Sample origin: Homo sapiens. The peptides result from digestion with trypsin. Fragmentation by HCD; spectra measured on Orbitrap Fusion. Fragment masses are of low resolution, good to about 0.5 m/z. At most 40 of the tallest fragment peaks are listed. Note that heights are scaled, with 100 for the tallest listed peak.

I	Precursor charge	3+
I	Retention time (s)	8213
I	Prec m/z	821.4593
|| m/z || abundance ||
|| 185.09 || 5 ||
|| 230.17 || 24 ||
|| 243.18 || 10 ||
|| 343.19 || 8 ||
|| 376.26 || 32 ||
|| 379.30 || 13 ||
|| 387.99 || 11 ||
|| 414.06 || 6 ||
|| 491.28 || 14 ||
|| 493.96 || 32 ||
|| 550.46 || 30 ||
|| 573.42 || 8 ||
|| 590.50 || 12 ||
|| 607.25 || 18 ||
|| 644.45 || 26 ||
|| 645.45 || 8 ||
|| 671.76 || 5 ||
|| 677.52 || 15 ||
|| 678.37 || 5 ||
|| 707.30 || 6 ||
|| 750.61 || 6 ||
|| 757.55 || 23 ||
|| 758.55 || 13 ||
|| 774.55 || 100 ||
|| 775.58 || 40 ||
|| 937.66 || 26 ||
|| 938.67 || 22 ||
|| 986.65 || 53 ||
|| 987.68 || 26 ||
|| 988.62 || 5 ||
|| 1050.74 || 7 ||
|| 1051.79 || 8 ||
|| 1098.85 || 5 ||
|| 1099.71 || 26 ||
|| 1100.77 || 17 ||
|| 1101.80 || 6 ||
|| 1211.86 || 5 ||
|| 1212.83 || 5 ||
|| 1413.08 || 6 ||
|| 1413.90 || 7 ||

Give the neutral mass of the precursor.
Mass (neutral) 2461.356 Da, computed as (m/z − 1.00728) × 3.

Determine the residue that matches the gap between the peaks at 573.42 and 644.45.
Observed difference: 71.03. Matching residue: alanine (A). Residue mass: 71.04.

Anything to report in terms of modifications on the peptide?
Yes. Modification entry: a TMT 6/10/11-plex tag on the N-terminus and a TMT 6/10/11-plex tag on K18.

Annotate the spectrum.
376.26 [y1], 491.28 [y2], 590.50 [y3], 677.52 [y4], 774.55 [y5], 387.99 [y5++], 937.66 [y6], 1050.74 [y7], 573.42 [b3], 644.45 [b4], 757.55 [b5], 493.96 [b7++], 1099.71 [b8], 550.46 [b8++], 607.25 [b9++], 671.76 [b10++], 707.30 [b11++], 986.65 [b7 or b16++], 645.45 [b4 13C], 678.37 [y4 13C], 758.55 [b5 13C], 775.58 [y5 13C], 1100.77 [b8 13C]

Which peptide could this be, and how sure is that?
[+229.1629]-QSQAINDLLEAIYPSVDK[+229.1629] - confident, 99%

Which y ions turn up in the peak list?
y1, y2, y3, y4, y5, y6 and y7.